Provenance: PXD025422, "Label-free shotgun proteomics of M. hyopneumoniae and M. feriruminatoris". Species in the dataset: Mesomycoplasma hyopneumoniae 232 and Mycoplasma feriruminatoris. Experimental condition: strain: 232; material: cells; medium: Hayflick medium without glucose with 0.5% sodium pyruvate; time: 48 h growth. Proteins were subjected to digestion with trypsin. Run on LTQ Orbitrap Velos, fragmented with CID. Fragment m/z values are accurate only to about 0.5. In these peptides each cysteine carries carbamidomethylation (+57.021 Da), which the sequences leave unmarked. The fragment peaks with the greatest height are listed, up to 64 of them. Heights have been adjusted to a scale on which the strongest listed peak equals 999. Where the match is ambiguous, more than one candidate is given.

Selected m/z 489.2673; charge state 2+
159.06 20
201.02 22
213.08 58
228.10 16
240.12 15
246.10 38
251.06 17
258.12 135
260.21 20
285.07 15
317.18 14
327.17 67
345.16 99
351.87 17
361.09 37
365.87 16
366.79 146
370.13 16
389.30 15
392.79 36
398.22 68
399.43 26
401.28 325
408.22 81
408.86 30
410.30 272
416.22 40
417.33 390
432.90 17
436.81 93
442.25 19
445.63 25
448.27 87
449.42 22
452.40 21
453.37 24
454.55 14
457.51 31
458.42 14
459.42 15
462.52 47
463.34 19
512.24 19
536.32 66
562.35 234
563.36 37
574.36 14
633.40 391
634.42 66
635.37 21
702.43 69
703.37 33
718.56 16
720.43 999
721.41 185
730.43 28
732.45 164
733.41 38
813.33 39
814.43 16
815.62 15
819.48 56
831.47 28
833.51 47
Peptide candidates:
1. SGLSANSTIK (firm)
Mods: none; Chemical formula: C40H72N12O16; Calculated mass: 976.5189 Da; Share of listed intensity explained: 63%; Bonds covered: 6 of 9; Source protein: DUF31 domain-containing protein (mhp650, Q5ZZQ7); Residues: 263-272; Organism: Mesomycoplasma hyopneumoniae; Measured neutral mass: 976.520 Da; Order not shown by the fragments: S1-G2, S7-I9
Peak assignments: 720.43 (y7) | 633.40 (y6) | 417.33 (y8^2) | 562.35 (y5) | 721.41 (y7 13C) | 258.12 (b3) | 345.16 (b4) | 436.81 (y9-18^2) | 448.27 (y4) | 408.22 (y8-18^2) | 702.43 (y7-18) | 398.22 (b5-18) | 327.17 (b4-18) | 634.42 (y6 13C) | 833.51 (y8) | 416.22 (b5) | 813.33 (b9-18) | 563.36 (y5 13C) | 831.47 (b9) | 449.42 (y4 13C)